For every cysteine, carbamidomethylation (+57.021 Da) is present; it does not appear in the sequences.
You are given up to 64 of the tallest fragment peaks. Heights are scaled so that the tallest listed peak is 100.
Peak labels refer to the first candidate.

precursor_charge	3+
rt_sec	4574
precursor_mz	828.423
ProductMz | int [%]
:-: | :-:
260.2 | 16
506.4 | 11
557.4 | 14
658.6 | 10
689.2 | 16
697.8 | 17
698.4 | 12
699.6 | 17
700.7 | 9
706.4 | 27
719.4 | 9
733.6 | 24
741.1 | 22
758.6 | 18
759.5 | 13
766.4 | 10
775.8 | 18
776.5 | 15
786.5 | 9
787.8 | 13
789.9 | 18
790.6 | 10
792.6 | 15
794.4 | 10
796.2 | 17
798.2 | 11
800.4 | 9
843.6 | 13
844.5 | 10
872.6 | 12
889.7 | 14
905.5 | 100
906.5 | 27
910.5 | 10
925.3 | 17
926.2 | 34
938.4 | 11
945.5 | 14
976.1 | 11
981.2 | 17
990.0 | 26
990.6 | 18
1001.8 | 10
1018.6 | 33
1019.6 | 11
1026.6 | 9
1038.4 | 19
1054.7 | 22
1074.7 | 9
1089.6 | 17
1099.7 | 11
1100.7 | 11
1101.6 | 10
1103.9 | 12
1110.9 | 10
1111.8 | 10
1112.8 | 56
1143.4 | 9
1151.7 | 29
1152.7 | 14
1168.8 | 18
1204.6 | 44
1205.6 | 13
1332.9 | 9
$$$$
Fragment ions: 260.2 y2 +LK, 506.4 y4 +MD, 706.4 y6 +AE, 905.5 y8 +AQ, 1018.6 y9 +I, 1089.6 y10 +A, 1204.6 y11 +D, 1332.9 y12 +K, 787.8 y14(2+) +QL, 926.2 y16(2+) +YN, 1054.7 y18(2+) +EK, 1168.8 y20(2+) +DL, 910.5 b7, 1038.4 b8 +Q, 1151.7 b9 +L, 733.6 b12(2+) +KDA, 789.9 b13(2+) +I, 889.7 b15(2+) +AQ, 925.3 b16(2+) +A, 1112.8 b19(2+) +EMD, 990.0 y17(2+) or b17(2+), 906.5 y8 isotope, 1019.6 y9 isotope, 1152.7 b9 isotope, 1205.6 y11 isotope
Putative peptide: FDLEKYNQLKDAIAQAEMDLK
Confidence: 99%
Could also be: none
PTMs: none
Theoretical neutral mass: 2482.2414 Da
Share of listed intensity explained: 56%
Cleavages seen: 14 of 20
Precursor neutral mass: 2482.247 Da
Order not fixed by the main ion series: D2-L3, E4-K5, Y6-N7, A14-Q15, M18-D19, L20-K21

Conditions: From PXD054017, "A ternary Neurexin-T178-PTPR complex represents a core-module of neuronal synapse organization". The study's record names Mus musculus and Rattus norvegicus. The sample: material: brain membrane fraction; treatment: affinity purification with anti-NRX1-3; method: Orbitrap Elite, CID top10. The proteins underwent trypsin digestion. Fragmented by CID. Low-resolution MS/MS; allow 0.5 m/z on fragment masses.